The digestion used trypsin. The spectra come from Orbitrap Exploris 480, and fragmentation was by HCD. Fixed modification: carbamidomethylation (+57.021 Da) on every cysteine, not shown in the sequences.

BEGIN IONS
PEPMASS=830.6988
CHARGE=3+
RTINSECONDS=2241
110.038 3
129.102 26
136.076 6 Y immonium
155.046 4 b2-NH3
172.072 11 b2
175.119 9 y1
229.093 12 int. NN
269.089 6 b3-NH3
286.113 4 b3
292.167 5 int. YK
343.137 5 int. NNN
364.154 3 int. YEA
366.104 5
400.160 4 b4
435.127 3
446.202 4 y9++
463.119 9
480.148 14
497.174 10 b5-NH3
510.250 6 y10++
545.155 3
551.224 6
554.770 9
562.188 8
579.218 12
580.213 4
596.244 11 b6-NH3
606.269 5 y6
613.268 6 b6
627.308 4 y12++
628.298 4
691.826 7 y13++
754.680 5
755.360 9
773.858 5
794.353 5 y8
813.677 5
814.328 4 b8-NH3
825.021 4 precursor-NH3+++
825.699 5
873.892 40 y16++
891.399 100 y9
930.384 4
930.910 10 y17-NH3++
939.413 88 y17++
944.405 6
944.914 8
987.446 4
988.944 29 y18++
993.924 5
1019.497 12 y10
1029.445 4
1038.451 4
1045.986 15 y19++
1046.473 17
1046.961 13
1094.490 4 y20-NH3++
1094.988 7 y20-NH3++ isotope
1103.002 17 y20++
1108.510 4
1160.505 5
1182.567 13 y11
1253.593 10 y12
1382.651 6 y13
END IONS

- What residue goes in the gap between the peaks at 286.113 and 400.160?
  The step is 114.047; asparagine (N) has residue mass 114.043 and matches it.

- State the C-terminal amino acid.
  Arginine [R].

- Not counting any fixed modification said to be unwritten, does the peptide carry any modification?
  No.

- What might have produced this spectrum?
  GNNNNVMSNYEAYKPSTGAMGDR, 0.99

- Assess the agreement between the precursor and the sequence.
  Referenced to the computed m/z of 830.6973, the error is +1.8 ppm.

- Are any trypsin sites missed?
  No.

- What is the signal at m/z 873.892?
  m/z 873.892 is y16++: the last 16 residues (SNYEAYKPSTGAMGDR), charge 2+.